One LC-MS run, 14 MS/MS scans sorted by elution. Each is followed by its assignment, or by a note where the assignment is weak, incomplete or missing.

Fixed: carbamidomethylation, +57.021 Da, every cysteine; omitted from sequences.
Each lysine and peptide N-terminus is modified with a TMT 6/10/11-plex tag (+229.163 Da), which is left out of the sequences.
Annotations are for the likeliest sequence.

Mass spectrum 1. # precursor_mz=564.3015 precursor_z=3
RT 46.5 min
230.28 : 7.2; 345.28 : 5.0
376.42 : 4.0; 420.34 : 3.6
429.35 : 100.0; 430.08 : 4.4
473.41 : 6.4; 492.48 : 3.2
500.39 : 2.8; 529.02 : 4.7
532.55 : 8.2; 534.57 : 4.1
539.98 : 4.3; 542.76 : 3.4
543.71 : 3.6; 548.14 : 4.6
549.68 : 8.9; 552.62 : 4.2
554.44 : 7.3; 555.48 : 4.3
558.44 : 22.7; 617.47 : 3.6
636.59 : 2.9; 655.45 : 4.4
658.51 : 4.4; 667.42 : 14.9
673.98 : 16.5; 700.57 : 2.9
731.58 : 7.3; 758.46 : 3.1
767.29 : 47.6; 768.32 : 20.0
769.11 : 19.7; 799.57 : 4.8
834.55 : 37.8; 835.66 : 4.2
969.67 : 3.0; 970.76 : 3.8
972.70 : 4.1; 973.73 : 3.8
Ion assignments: b1 at 345.28, y1 at 376.42, precursor-H2O+++ at 558.44, b11++ at 658.51, y11++ at 673.98, y7 at 972.70
Interpretation: DLSSSDLSTASK with a sodium ion in place of a proton (+21.982 Da) (unlocalised)
Match confidence: 0.40

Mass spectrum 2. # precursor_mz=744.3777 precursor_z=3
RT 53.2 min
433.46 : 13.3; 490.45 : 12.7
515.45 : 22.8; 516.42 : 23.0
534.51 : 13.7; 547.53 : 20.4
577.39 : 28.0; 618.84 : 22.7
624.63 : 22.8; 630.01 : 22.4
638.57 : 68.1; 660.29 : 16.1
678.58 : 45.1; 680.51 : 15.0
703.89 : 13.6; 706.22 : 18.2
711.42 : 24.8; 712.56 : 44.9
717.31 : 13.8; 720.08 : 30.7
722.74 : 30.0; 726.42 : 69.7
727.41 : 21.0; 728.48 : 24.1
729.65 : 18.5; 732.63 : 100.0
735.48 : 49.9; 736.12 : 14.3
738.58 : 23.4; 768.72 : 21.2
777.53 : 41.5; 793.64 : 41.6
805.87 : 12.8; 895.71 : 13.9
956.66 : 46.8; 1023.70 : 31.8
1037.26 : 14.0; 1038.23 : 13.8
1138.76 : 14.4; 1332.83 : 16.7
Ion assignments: y2 at 433.46, b2 at 490.45, y3-H2O at 516.42, y3 at 534.51, y8++ at 547.53, b8++ at 638.57, y5 at 678.58, b9++ at 720.08, precursor-H2O+++ at 738.58, b10-H2O++ at 768.72, b10++ at 777.53, y6 at 793.64, b11++ at 805.87, b5 at 895.71, y7 at 956.66, b6 at 1023.70, b7 at 1138.76
Interpretation: IFYNQQN[+0.9840]HYDGSTGK
Match confidence: 0.55
Runners-up: IFYN[+0.9840]QQNHYDGSTGK - 0.40

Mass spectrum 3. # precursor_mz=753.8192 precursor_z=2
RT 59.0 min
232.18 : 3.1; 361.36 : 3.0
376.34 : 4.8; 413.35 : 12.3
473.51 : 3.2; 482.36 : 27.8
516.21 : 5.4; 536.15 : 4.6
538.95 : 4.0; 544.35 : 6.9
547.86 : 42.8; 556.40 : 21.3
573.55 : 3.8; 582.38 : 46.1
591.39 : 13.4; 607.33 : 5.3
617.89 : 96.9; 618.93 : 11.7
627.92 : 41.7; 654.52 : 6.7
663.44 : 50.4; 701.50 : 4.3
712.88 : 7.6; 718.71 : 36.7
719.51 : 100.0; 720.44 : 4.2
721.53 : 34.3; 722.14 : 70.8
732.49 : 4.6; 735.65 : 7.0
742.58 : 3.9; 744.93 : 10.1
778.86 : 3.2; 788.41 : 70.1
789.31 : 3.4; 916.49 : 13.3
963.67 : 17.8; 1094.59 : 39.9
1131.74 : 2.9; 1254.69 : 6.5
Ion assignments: b1 at 361.36, y3 at 413.35, y4 at 544.35, b3-H2O at 573.55, b3 at 591.39, b4-H2O at 701.50, b4 at 719.51, b4 M+1 at 720.44, precursor-H2O++ at 744.93, y6 at 788.41, y6 M+1 at 789.31, y7 at 916.49, b6 at 963.67, b7 at 1094.59, b8 at 1254.69
Interpretation: MTEQPM[+15.9949]MCAY
Match confidence: 0.85
Runners-up: MTEQP[+15.9949]MMCAY - 0.10
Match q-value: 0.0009

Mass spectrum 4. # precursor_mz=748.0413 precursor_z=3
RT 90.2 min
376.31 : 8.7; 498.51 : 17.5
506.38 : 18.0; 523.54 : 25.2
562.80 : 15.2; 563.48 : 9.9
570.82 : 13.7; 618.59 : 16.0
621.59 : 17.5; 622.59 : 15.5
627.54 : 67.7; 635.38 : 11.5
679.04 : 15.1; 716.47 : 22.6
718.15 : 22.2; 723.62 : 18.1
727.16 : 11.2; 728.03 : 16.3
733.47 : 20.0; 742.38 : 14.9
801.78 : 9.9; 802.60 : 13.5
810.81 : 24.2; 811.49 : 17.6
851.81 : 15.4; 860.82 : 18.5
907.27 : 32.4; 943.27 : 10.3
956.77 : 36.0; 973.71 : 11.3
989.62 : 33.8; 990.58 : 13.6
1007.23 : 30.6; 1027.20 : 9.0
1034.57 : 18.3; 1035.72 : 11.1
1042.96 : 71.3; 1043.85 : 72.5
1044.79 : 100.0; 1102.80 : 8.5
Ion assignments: y1 at 376.31, y2-NH3 at 506.38, y2 at 523.54, b9++ at 570.82, y8++ at 627.54, b10++ at 635.38, b11++ at 679.04, y4 at 723.62, precursor-H2O+++ at 742.38, b14-H2O++ at 851.81, b14++ at 860.82, y14++ at 907.27, y15++ at 956.77, y6 at 973.71, b8 at 989.62, b8 M+1 at 990.58, y7 at 1102.80
Interpretation: TVGCVAGDEESYTVFK and a sodium ion in place of a proton (+21.982 Da), position not fixed by the fragments
Match confidence: 0.90

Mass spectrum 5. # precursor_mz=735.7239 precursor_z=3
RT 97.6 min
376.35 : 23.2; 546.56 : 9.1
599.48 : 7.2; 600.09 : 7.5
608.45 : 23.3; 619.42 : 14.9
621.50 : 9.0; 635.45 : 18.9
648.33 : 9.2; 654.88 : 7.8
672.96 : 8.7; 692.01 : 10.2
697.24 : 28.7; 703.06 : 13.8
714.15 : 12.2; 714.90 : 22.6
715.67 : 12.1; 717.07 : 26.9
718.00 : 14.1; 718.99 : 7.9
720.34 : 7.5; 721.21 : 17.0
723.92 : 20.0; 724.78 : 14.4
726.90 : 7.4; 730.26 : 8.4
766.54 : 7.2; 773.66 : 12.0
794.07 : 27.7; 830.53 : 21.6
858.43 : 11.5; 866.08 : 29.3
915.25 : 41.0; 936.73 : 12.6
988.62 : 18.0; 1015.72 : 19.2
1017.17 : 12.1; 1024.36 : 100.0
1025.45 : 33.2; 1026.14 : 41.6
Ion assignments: y1 at 376.35, y3 at 546.56, y8-H2O++ at 599.48, y8++ at 608.45, b3 at 619.42, b8++ at 635.45, y9++ at 672.96, b9++ at 717.07, b10++ at 766.54, y5 at 773.66, y11++ at 794.07, b11++ at 830.53, y12++ at 858.43, b12++ at 866.08, y13++ at 915.25, y6 at 936.73
Interpretation: FLENQEQEYVQAVK and a sodium ion in place of a proton (+21.982 Da), position not fixed by the fragments
Match confidence: 0.90

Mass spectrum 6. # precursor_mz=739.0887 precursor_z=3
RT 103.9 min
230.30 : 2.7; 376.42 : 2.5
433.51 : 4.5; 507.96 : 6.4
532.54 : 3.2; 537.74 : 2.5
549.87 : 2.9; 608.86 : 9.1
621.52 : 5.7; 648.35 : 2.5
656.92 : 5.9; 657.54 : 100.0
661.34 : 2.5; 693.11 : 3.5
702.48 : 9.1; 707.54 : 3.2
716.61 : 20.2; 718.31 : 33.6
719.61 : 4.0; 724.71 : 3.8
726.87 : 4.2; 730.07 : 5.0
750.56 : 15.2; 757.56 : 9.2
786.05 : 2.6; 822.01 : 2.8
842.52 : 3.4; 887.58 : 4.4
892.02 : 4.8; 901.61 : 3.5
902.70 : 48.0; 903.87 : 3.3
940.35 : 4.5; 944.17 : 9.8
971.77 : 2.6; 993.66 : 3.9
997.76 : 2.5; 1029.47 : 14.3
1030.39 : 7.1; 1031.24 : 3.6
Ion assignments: y1 at 376.42, y2 at 433.51, b7++ at 507.96, y3 at 532.54, b10++ at 657.54, b11++ at 693.11, b4 at 702.48, y5 at 716.61, b12++ at 750.56, y13++ at 757.56, b13++ at 786.05, y14++ at 822.01, b14++ at 842.52, y15++ at 887.58, b15++ at 892.02, y7 at 902.70, y7 M+1 at 903.87, y16++ at 944.17, b7-NH3 at 997.76
Interpretation: VLMEGVRPSN[+0.9840]ADALVGK
Match confidence: 0.95
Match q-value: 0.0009

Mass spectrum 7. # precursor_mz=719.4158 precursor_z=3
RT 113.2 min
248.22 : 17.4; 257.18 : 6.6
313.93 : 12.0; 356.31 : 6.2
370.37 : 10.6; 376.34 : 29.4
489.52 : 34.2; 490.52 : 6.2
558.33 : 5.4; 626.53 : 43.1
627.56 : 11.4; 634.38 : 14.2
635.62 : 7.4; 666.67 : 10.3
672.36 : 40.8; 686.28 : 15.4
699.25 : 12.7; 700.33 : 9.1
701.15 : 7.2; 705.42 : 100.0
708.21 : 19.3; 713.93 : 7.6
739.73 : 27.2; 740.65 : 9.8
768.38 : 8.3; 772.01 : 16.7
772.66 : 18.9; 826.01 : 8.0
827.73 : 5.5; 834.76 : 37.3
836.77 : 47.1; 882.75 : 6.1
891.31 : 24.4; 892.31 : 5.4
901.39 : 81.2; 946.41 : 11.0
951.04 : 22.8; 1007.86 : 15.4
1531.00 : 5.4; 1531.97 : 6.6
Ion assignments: no ion series assigned
Interpretation: no confident match

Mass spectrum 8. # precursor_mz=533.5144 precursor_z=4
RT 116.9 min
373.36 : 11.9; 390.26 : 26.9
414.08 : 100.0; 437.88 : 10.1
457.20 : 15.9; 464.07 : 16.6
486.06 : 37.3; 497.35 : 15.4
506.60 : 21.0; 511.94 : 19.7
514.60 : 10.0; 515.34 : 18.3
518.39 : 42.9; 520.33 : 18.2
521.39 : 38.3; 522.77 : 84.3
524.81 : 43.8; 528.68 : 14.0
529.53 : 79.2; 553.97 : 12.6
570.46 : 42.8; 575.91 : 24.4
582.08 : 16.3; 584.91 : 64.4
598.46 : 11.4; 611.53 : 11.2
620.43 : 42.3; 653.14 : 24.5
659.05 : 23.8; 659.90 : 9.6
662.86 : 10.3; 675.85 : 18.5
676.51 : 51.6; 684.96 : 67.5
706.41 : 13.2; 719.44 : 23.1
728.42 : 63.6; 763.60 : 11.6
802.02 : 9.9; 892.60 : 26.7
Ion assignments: no ion series assigned
Interpretation: unidentified

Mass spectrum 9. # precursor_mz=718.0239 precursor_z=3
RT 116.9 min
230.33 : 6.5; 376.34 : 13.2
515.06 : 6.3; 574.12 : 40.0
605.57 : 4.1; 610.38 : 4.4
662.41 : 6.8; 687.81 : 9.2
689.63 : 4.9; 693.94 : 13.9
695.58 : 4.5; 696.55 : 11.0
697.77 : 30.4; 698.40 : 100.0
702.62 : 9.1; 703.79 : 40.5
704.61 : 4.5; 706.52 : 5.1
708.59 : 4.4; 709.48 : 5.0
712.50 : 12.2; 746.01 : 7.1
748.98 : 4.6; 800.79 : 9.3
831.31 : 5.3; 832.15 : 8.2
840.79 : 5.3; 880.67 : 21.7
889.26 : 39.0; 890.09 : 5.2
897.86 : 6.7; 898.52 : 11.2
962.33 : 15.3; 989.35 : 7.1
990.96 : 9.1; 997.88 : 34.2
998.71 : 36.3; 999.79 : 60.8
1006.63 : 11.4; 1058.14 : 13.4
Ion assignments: no ion series assigned
Interpretation: no confident match

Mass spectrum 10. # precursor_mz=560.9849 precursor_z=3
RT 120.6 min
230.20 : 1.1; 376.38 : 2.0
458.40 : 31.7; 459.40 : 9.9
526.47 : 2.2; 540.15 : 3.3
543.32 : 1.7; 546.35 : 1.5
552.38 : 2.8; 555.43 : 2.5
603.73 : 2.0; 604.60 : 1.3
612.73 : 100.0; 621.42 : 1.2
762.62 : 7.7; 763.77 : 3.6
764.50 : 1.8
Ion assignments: y1 at 376.38, b2 at 458.40, b2 M+1 at 459.40, y7-H2O++ at 526.47, b8++ at 540.15, b3 at 555.43, y9++ at 612.73
Interpretation: LDPGAIMEQVK with a sodium ion in place of a proton (+21.982 Da); the site is not settled
Match confidence: 0.85

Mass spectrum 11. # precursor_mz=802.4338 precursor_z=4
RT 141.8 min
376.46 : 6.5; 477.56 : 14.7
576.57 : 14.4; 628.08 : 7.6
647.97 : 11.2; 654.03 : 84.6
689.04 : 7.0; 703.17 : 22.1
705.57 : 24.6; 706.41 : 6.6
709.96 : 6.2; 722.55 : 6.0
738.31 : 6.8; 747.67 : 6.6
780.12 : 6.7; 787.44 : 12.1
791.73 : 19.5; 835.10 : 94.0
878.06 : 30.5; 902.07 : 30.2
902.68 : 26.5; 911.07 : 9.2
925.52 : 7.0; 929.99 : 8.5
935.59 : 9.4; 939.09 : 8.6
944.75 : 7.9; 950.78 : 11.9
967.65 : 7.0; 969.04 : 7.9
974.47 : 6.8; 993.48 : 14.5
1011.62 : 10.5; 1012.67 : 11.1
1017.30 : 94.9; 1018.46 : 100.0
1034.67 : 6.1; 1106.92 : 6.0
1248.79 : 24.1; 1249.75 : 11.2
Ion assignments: y1 at 376.46, y2 at 477.56, y3 at 576.57, y16+++ at 654.03, b10++ at 703.17, y4 at 705.57, y4 M+1 at 706.41, b4 at 722.55, b12++ at 780.12, y15++ at 902.07, y23+++ at 925.52, b6 at 935.59, y24+++ at 974.47, b7 at 1034.67, b9 at 1248.79, b9 M+1 at 1249.75
Interpretation: GFCQVNVVDRPGPPVGPVIFDEVTK plus a sodium ion in place of a proton (+21.982 Da), site not determined
Match confidence: 0.90

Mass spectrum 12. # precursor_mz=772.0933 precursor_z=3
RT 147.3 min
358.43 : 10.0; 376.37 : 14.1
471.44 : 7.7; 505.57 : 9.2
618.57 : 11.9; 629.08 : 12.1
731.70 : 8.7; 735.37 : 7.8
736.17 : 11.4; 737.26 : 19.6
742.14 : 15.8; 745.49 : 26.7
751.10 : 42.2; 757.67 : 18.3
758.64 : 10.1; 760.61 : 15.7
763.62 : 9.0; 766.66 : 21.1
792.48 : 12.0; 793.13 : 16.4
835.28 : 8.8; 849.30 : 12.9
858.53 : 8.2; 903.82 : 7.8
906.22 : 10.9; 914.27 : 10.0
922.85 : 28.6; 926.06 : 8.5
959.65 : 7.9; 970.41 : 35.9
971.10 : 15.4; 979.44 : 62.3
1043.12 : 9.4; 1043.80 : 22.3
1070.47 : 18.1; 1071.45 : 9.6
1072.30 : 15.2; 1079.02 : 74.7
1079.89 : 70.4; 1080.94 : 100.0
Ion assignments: no ion series assigned
Interpretation: no reliable match

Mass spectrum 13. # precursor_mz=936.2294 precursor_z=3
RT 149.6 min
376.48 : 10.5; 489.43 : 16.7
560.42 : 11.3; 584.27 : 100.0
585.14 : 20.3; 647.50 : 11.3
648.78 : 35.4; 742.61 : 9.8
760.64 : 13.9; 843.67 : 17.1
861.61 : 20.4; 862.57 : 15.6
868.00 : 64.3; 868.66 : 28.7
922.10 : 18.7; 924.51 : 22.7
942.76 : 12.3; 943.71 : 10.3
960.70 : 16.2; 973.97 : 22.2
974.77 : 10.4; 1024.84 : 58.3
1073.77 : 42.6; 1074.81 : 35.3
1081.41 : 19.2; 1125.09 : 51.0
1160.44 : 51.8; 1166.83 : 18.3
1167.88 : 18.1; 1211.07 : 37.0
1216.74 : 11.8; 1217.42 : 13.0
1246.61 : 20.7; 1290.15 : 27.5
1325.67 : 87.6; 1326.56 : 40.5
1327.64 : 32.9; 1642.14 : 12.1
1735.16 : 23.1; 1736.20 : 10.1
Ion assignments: y1 at 376.48, y2 or b3 at 489.43, b4 at 560.42, y8++ at 584.27, b5 at 647.50, y9++ at 648.78, b6-H2O at 742.61, b6 at 760.64, b7-H2O at 843.67, b7 at 861.61, y13++ at 868.00, y14++ at 924.51, b8-H2O at 942.76, b8 at 960.70, y15++ at 973.97, b9 at 1073.77, b9 M+1 at 1074.81, y8 at 1166.83
Interpretation: SATASLTVLPLVEEPPREVVLK
Match confidence: 0.90
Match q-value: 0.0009

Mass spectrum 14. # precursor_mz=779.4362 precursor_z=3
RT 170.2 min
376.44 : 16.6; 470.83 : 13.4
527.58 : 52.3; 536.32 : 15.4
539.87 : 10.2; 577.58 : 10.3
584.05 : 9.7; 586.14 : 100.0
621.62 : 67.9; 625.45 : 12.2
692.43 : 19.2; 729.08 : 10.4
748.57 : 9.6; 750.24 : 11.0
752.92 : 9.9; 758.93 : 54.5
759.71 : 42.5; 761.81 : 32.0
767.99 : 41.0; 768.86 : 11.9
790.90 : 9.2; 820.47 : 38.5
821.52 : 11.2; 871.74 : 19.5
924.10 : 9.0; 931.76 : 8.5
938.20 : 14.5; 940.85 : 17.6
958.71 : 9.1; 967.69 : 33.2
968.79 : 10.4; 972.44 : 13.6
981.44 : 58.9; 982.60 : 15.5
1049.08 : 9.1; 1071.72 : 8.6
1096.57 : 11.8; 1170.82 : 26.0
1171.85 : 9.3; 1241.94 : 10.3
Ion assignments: y1 at 376.44, b8-H2O++ at 527.58, b8++ at 536.32, y3 at 577.58, y8++ at 584.05, b9++ at 586.14, b10++ at 621.62, y4 at 692.43, b12-H2O++ at 750.24, b12++ at 758.93, y5 at 820.47, y5 M+1 at 821.52, b6 or b14-H2O++ at 871.74, b7 at 958.71, y6 at 967.69, y6 M+1 at 968.79, b16++ at 981.44, b8 at 1071.72, b9 at 1170.82, b9 M+1 at 1171.85, b10 at 1241.94
Interpretation: ASEQILSLVAQFQN[+0.9840]NSK
Match confidence: 0.80
Runners-up: ASEQILSLVAQFQNN[+0.9840]SK - 0.15

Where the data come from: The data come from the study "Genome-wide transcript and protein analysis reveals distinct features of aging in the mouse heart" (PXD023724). The sample material stems from Mus musculus. Cross-sectional aging study of hearts from genetically diverse Diversity Outbred mice at 6, 12 and 18 months of age, combining transcriptome and TMT proteome data to find age-related changes and genetic loci modulating them. Ten mice of mixed age and sex were labelled per TMT 10-plex batch, and each batch was fractionated. Whole hearts lysed in SDS buffer, reduced/alkylated, methanol/chloroform precipitated, Lys-C/trypsin digested, TMT 10-plex labelled, basic reversed-phase fractionated into 24 fractions, LC-MS/MS on Orbitrap Fusion. The sample: strain: Diversity Outbred; material: heart; mixed in run: 10 mice of ages 6, 12 and 18 months, both sexes. Proteins were subjected to digestion with trypsin. MS instrument: Orbitrap Fusion | fragmentation: CID. The fragment scans are low resolution (about ±0.5 m/z).